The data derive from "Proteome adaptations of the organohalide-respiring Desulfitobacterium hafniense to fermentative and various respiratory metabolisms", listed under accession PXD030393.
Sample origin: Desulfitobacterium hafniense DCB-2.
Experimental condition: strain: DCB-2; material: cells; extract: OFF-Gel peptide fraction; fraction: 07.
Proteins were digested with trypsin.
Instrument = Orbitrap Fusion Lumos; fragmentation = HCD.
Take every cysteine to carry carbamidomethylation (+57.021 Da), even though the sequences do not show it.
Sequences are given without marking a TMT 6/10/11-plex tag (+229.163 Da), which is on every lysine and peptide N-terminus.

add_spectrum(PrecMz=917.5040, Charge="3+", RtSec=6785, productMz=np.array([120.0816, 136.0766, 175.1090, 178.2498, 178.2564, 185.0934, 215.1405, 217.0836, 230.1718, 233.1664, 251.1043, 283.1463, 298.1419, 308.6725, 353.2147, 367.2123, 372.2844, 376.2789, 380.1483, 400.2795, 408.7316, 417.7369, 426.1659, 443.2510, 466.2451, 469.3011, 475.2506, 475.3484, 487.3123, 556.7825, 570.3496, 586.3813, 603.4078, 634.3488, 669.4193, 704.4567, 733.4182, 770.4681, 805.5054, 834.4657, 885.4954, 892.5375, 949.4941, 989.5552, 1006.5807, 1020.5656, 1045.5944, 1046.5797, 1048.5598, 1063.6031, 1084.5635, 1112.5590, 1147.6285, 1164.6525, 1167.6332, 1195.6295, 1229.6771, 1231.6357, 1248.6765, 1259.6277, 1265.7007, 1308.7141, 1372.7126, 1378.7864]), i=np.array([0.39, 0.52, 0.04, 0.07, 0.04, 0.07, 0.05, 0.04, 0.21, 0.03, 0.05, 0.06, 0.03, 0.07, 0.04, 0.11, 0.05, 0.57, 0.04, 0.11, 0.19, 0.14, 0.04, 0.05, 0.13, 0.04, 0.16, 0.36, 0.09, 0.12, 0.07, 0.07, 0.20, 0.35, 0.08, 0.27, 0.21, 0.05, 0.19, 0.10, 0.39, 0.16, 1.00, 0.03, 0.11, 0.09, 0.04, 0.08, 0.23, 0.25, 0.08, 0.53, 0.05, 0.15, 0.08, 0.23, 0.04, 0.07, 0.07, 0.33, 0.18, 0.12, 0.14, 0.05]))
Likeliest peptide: GISM(ox)VTDYFLITTGNSTTQVK
Certainty: 99%
PTMs: oxidation on M4; Calculated mass: 2749.4614 Da; Intensity explained: 84%; Bonds covered: 19 of 20; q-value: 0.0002; Protein's organism: Desulfitobacterium hafniense
Fragment assignments:
mz,ion
949.4941,b7
376.2789,y1
1112.5590,b8
136.0766,imm Y
885.4954,b7-CH4SO
120.0816,imm F
475.3484,y2
634.3488,b4
1259.6277,b9
704.4567,y4
1063.6031,y8
1195.6295,b9-CH4SO
1048.5598,b8-CH4SO
733.4182,b5
230.1718,tag ion
603.4078,y3
805.5054,y5
1265.7007,y10
892.5375,y6
1164.6525,y9
1372.7126,b10
1308.7141,b10-CH4SO
1006.5807,y7
400.2795,b2
834.4657,b6
487.3123,b3
1084.5635,a8
1046.5797,y8-NH3
669.4193,b5-CH4SO
1231.6357,a9
570.3496,b4-CH4SO
1248.6765,y10-NH3
586.3813,y3-NH3
1147.6285,y9-NH3
372.2844,a2
1378.7864,y11
770.4681,b6-CH4SO
215.1405,int(IT)
380.1483,int(TDY)
217.0836,int(TD)
469.3011,b3-H2O
1045.5944,y8-H2O
989.5552,y7-NH3